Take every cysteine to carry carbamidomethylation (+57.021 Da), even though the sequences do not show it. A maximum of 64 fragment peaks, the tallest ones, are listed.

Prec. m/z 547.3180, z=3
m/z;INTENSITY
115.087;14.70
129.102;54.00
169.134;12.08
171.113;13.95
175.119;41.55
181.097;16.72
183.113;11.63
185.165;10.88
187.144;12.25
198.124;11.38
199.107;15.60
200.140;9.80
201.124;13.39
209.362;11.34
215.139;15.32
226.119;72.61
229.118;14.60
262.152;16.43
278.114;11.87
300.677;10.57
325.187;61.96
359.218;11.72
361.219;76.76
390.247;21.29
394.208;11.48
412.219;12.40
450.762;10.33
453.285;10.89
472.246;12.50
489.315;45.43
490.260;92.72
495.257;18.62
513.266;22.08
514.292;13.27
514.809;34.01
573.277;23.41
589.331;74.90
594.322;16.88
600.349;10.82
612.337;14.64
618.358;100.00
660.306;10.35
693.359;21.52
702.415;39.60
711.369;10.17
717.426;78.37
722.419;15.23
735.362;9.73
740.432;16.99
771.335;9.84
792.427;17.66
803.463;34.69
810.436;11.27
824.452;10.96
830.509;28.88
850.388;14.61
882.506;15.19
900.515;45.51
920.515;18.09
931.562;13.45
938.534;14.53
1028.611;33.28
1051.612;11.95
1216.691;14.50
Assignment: KVPQVSTPTLVEVSR
Confidence: highly likely
Modified residues: none | Share of listed intensity explained: 41% | Bonds covered: 9 of 14 | Order not fixed by the main ion series: K1-Q4, V5-T7
Interpreted peaks: y1 at 175.12, y2 at 262.15, internal VPQ at 325.19, y3 at 361.22, internal PQVS at 412.22, y8 2+ at 450.76, b4 at 453.29, y4-H2O at 472.25, y4 at 490.26, internal PQVST at 513.27, y5 at 589.33, y6 at 702.42, b7-H2O at 722.42, b7 at 740.43, y7 at 803.46, y8-H2O at 882.51, y8 at 900.52, b9-H2O at 920.52, b9 at 938.53, b10 at 1051.61

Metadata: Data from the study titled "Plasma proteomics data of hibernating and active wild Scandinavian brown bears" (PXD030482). The origin of the sample is Ursus arctos arctos. The sample: material: blood plasma (EDTA); extract: 50K MWCO filter permeate. The digest was prepared with trypsin. How were the spectra acquired? On Q Exactive HF, using HCD.